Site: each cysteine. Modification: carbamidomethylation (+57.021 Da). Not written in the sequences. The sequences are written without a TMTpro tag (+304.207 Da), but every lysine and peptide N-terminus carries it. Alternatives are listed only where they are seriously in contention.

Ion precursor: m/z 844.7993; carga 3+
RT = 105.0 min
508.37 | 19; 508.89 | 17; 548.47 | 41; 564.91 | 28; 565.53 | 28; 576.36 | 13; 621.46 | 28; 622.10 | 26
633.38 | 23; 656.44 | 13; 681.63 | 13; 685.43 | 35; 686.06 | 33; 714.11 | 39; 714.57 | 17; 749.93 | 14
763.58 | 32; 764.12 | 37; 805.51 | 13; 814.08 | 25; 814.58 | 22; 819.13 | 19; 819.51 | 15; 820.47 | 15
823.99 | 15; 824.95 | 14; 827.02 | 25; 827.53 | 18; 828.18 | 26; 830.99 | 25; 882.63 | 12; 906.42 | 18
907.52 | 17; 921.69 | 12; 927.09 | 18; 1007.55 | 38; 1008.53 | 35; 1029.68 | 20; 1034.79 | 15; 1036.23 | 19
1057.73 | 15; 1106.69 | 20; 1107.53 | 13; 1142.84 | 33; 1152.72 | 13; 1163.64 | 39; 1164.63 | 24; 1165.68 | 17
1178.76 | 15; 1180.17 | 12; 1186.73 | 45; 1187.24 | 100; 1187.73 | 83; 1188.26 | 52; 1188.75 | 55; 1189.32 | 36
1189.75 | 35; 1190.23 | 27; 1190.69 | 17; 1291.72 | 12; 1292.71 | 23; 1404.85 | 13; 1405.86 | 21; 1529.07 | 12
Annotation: y11 = 1163.64, b7++ = 714.11, y9 = 1007.55, b6++ = 685.43, b8++ = 763.58, b4++ = 564.91, b5++ = 621.46, b9++ = 814.08, y11 isotope = 1164.63, y6 = 633.38, y10 = 1106.69, b3++ = 508.37, y8 = 906.42, y7 = 819.51, y13 = 1404.85, y10 isotope = 1107.53, y5 = 576.36, y12 = 1291.72
Match: DKYILQGVTSWGLGCAR (confidence 0.99)
PTMs: only the fixed ones
Formula: C101[13C]14H184N26[15N]4O31S
Monoisotopic mass: 2531.3816 Da
Precursor mass error: -2.2 ppm
Explained intensity: 27%
Cleavages seen: 10 of 16
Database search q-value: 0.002
Measured neutral mass: 2531.376 Da
Residues whose order the peaks leave open: D1-Y3, L13-R17

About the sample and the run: The sample analysed here came from Homo sapiens. Digested with trypsin. The instrument was Orbitrap Fusion Lumos, and the fragmentation method was CID. MS2 resolution: low (0.5 m/z tolerance).